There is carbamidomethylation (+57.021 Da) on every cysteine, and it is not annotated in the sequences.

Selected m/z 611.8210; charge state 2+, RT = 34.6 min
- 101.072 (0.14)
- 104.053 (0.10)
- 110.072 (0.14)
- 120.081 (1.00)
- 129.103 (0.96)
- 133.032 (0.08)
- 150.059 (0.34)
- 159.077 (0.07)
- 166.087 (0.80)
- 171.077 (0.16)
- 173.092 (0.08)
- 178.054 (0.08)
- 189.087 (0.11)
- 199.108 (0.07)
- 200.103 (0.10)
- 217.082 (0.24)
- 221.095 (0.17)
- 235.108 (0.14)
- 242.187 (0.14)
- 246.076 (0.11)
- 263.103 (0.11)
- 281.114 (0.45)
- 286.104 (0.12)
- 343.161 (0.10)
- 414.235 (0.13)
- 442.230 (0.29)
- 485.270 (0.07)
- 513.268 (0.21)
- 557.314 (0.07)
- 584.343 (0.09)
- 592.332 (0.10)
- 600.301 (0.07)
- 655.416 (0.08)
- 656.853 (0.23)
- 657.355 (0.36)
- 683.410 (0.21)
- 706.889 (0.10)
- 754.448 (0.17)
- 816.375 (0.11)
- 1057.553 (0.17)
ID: KLPTSGVASTDF
P(correct): 0.99
Share of listed intensity explained: 46% | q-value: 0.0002 | Order not fixed by the main ion series: K1-L2, P3-G6, S9-T10
Fragment annotation:
mz,ion
166.087,y1
281.114,y2
242.187,b2
584.343,b6
683.410,b7
754.448,b8
1057.553,b11
263.103,y2-H2O
655.416,a7
343.161,internal PTSG
442.230,internal PTSGV
513.268,internal PTSGVA
120.081,immonium F

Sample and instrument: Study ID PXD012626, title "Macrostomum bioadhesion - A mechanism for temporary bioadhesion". The analysed material came from Macrostomum lignano. Conditions of this sample: strain: DV1; material: tail tissue; extract: deglycosylated. Peptides were generated by digestion with Lys-N. Note that the data were acquired on Q Exactive with HCD fragmentation.